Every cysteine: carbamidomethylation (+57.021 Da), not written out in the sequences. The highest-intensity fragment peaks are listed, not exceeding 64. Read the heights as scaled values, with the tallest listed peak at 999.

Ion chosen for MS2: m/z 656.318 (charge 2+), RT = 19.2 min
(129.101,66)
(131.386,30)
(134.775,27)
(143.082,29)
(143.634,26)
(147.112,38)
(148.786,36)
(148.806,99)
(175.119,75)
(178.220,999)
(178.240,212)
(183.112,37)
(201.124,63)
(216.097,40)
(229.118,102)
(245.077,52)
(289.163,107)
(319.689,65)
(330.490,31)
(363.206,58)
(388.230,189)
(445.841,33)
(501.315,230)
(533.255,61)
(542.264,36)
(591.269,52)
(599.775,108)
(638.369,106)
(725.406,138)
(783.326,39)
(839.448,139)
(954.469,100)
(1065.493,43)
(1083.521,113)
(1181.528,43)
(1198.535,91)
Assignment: IDEDNSHLVNR
Reliability: 99%
Modifications: none | Bond coverage: 10 of 10 | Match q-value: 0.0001 | Measured neutral mass: 1310.621 Da | Order taken from the database: none
Interpreted peaks:
m/z 501.315: y4
m/z 388.230: y3
m/z 839.448: y7
m/z 725.406: y6
m/z 1083.521: y9
m/z 599.775: y10^2
m/z 289.163: y2
m/z 638.369: y5
m/z 229.118: b2
m/z 954.469: y8
m/z 1198.535: y10
m/z 175.119: y1
m/z 319.689: y5^2
m/z 201.124: a2
m/z 533.255: y9-H2O^2
m/z 363.206: y6^2
m/z 245.077: internal-DE
m/z 591.269: y10-NH3^2
m/z 1065.493: y9-H2O
m/z 1181.528: y10-NH3
m/z 542.264: y9^2

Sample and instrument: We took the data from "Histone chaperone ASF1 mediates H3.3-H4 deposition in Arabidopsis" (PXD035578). This sample is of Arabidopsis thaliana origin. Sample details: strain: Col-0; method: IP-MS, 140 min gradient, Orbitrap. Protein cleavage by trypsin. Fragmentation type: HCD.